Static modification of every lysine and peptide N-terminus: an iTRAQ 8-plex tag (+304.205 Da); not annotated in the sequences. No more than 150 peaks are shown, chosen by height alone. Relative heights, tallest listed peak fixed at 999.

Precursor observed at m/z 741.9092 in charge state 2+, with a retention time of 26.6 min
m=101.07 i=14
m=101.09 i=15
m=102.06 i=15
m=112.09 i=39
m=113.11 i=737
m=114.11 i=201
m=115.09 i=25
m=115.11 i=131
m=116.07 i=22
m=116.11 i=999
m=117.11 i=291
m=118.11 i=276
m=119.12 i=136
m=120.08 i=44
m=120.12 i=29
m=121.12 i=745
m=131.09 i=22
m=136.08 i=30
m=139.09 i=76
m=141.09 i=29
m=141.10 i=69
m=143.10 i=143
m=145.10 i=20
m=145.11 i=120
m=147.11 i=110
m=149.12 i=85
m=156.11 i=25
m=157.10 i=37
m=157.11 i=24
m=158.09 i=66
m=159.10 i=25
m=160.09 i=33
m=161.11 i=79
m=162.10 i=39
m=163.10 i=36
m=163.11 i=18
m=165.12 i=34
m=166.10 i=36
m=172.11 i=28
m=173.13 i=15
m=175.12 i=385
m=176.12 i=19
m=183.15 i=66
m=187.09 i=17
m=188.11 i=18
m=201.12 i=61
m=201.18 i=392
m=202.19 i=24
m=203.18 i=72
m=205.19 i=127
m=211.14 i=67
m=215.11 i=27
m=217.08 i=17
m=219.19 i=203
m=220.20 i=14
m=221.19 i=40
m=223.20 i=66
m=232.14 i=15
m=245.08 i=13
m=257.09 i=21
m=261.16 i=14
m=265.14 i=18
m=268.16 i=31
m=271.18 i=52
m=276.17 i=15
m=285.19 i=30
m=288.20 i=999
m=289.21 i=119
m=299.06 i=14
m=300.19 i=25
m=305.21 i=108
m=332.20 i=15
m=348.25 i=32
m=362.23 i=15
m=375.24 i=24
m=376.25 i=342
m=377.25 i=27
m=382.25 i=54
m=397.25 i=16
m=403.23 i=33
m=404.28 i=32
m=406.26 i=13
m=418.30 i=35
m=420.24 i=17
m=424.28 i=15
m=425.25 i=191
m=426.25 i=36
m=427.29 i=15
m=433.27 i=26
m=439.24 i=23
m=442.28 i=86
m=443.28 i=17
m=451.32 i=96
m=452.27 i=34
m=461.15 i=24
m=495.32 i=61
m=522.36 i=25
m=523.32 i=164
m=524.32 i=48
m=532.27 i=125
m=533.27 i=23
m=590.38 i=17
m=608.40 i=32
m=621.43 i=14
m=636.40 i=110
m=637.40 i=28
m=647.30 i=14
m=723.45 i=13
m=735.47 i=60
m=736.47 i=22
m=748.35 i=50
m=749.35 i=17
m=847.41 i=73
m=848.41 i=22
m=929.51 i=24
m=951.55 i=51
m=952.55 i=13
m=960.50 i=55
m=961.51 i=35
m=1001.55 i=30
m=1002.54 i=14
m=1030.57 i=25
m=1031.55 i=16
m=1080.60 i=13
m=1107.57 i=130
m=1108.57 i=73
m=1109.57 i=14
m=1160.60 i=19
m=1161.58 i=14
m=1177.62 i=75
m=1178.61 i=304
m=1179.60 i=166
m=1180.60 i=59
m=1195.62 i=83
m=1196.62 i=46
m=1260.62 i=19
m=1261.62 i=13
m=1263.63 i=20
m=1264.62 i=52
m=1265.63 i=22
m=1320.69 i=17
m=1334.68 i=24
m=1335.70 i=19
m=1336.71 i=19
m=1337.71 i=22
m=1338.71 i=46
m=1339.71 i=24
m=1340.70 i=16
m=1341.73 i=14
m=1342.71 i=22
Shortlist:
#1 AFIVTDEDIR (high)
Modifications: only the fixed ones; Elemental formula: C59[13C]7H107N16[15N]O21; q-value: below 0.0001; Neutral mass: 1481.804 Da; Order not shown by the fragments: none
Fragment annotation: 175.12 is y1 | 288.20 is y2 | 403.23 is y3 | 532.27 is y4 | 647.30 is y5 | 748.35 is y6 | 847.41 is y7 | 960.50 is y8 | 1107.57 is y9 | 376.25 is b1 | 523.32 is b2 | 636.40 is b3 | 735.47 is b4 | 951.55 is b6 | 1080.60 is b7 | 1195.62 is b8 | 157.11 is y1-H2O | 158.09 is y1-NH3 | 271.18 is y2-NH3 | 348.25 is a1 | 495.32 is a2 | 608.40 is a3 | 173.13 is int VT-CO | 201.12 is int VT | 217.08 is int TD | 245.08 is int DE | 261.16 is int FI | 461.15 is int TDED | 102.06 is immonium E | 112.09 is immonium R-NH3 | 305.21 is cleaved tag | 113.11 is reporter | 114.11 is reporter | 115.11 is reporter | 116.11 is reporter | 117.11 is reporter | 118.11 is reporter | 119.12 is reporter | 120.12 is reporter | 121.12 is reporter | 176.12 is y1 M+1 | 289.21 is y2 M+1 | 377.25 is b1 M+1 | 524.32 is b2 M+1 | 533.27 is y4 M+1 | 637.40 is b3 M+1 | 736.47 is b4 M+1 | 749.35 is y6 M+1 | 848.41 is y7 M+1 | 952.55 is b6 M+1 | 961.51 is y8 M+1 | 1108.57 is y9 M+1 | 1109.57 is y9 M+2 | 1196.62 is b8 M+1

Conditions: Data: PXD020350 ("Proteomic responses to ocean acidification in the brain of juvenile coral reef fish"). organism=Acanthochromis polyacanthus. Recorded for this sample: material: whole brain; time: juvenile, 5 weeks old; extract: protein, tryptic peptides, SCX fractionated; mixed channels: control and elevated CO2 (short-term, long-term, inter-generational) for sensitive and tolerant parental phenotypes. Proteolysis was carried out with trypsin. MS/MS acquired on Q Exactive HF.